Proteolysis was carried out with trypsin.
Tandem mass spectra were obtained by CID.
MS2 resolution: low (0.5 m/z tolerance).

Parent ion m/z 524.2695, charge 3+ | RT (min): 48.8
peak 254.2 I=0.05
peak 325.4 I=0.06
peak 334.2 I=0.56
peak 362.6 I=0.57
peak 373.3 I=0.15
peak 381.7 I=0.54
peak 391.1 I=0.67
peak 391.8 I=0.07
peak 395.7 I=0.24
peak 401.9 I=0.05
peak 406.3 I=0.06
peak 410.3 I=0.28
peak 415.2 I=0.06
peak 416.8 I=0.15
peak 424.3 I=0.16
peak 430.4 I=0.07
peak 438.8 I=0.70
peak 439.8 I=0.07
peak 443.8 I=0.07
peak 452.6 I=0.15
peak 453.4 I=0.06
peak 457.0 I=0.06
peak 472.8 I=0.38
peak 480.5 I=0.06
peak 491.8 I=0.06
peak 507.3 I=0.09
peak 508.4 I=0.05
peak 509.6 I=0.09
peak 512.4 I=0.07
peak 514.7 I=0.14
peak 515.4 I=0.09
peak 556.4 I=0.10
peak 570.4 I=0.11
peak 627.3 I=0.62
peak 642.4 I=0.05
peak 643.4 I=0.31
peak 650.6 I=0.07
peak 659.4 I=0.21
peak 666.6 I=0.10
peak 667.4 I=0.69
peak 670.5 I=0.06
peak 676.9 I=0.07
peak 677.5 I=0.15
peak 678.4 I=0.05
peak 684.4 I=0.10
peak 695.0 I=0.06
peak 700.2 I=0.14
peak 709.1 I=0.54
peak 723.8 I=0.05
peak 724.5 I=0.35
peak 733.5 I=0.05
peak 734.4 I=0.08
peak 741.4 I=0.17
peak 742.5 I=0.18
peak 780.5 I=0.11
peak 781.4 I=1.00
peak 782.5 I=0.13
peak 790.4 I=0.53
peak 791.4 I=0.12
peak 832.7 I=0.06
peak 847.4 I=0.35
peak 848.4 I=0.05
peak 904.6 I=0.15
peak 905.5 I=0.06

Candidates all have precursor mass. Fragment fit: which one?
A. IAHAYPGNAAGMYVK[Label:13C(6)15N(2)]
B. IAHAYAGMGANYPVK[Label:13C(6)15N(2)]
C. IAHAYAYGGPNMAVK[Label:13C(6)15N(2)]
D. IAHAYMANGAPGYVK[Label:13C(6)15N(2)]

(C)
Match counts for b and y ions: 7 for A, 10 for B, 21 for C and 7 for D.

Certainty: 0.99
Peak annotations: 254.2 is y2; 325.4 is y3; 570.4 is y5; 667.4 is y6; 334.2 is y6++; 724.5 is y7; 362.6 is y7++; 781.4 is y8; 391.1 is y8++; 472.8 is y9++; 556.4 is b5; 627.3 is b6; 790.4 is b7; 395.7 is b7++; 847.4 is b8; 424.3 is b8++; 904.6 is b9; 452.6 is b9++; 659.4 is b13++; 709.1 is b14++; 415.2 is b8-H2O++; 782.5 is y8 iso1; 791.4 is b7 iso1; 848.4 is b8 iso1; 905.5 is b9 iso1